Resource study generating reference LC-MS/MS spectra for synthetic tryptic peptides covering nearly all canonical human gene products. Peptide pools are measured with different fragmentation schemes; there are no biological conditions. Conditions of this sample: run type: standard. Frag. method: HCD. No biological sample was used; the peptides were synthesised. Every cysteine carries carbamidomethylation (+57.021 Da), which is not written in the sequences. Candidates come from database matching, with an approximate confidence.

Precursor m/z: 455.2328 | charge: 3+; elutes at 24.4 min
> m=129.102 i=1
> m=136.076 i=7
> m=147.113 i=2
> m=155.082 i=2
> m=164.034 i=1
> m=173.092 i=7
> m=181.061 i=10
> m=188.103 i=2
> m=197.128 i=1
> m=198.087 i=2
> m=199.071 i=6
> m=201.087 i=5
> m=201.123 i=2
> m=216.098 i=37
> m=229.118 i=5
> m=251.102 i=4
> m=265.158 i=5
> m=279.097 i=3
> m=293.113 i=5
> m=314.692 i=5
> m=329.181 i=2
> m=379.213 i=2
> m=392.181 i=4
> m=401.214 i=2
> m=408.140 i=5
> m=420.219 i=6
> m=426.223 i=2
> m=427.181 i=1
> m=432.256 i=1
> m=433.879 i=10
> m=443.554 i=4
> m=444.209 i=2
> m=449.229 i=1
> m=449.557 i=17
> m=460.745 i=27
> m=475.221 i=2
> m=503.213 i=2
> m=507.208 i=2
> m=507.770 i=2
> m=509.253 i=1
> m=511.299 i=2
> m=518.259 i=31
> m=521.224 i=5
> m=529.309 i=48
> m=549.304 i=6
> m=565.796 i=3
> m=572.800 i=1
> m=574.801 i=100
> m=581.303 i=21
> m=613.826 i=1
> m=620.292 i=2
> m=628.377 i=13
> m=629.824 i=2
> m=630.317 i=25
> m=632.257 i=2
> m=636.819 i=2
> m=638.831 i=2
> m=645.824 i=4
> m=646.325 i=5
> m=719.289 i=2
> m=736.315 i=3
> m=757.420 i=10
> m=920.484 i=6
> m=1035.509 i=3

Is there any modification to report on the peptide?
No, there is none to report.

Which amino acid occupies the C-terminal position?
Lysine, written K.

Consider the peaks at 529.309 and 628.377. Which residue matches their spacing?
The separation is 99.068, consistent with valine (V) at residue mass 99.068.

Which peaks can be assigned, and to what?
129.10 y1-H2O, 136.08 immonium Y, 147.11 y1, 188.10 a2, 197.13 internal VP, 198.09 b2-H2O, 199.07 b2-NH3, 201.12 internal LD-CO, 216.10 b2, 229.12 internal LD, 251.10 internal DY-CO, 265.16 y4 2+, 279.10 internal DY, 293.11 internal YE, 314.69 y5 2+, 329.18 b3, 379.21 y6 2+, 392.18 internal LDY, 408.14 internal DYE, 426.22 y10 3+, 427.18 b4-NH3, 432.26 y3, 444.21 b4, 449.23 prec-H2O 3+, 449.56 prec-NH3 3+, 460.75 y7 2+, 507.21 internal DYEV, 509.25 y8-H2O 2+, 511.30 y4-H2O, 518.26 y8 2+, 521.22 internal LDYE, 529.31 y4, 565.80 y9-H2O 2+, 574.80 y9 2+, 628.38 y5, 629.82 y10-H2O 2+, 630.32 y10-NH3 2+, 638.83 y10 2+, 719.29 b6-NH3, 736.32 b6, 757.42 y6, 920.48 y7, 1035.51 y8

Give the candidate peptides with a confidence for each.
#1 SQLDYEVPREK: 99%